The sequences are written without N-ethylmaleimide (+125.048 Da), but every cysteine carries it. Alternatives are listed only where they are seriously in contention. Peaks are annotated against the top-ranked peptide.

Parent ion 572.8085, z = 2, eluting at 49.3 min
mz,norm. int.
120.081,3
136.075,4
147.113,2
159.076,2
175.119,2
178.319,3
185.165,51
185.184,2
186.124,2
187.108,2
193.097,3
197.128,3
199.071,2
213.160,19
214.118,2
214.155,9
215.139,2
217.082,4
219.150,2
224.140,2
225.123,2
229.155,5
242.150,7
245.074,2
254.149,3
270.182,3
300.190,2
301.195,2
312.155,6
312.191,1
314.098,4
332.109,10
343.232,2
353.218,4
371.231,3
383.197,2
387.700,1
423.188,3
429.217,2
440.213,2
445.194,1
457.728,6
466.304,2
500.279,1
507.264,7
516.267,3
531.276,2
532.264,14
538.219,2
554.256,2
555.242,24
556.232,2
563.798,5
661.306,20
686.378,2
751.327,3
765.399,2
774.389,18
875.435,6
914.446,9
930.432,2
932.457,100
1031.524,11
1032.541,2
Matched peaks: 175.119 = y1 | 532.264 = y4 | 661.306 = y5 | 774.389 = y6 | 387.700 = y6²⁺ | 875.435 = y7 | 932.457 = y8 | 1031.524 = y9 | 516.267 = y9²⁺ | 213.160 = b2 | 270.182 = b3 | 371.231 = b4 | 429.217 = y7-H2O²⁺ | 914.446 = y8-H2O | 457.728 = y8-H2O²⁺ | 507.264 = y9-H2O²⁺ | 353.218 = b4-H2O | 466.304 = b5-H2O | 185.165 = a2 | 343.232 = a4 | 563.798 = p-H2O²⁺ | 159.076 = int GT | 197.128 = int TL-H2O | 215.139 = int TL
Rank 1: IVGTLEGNWR
ID confidence: 0.99
Chemical formula: C51H81N15O15; Theoretical neutral mass: 1143.6037 Da; Precursor mass error: -1.1 ppm; Matched intensity: 68%; Bond coverage: 7 of 9; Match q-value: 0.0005; Measured neutral mass: 1143.602 Da

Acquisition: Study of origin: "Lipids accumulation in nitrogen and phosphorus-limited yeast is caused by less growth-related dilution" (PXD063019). The study's record names Yarrowia lipolytica and Rhodotorula toruloides. Recorded for this sample: strain: IFO0880; material: cells; method: label-free data-dependent acquisition, Orbitrap Fusion Lumos. Proteolytic enzyme: trypsin. Note that fragmentation was by HCD.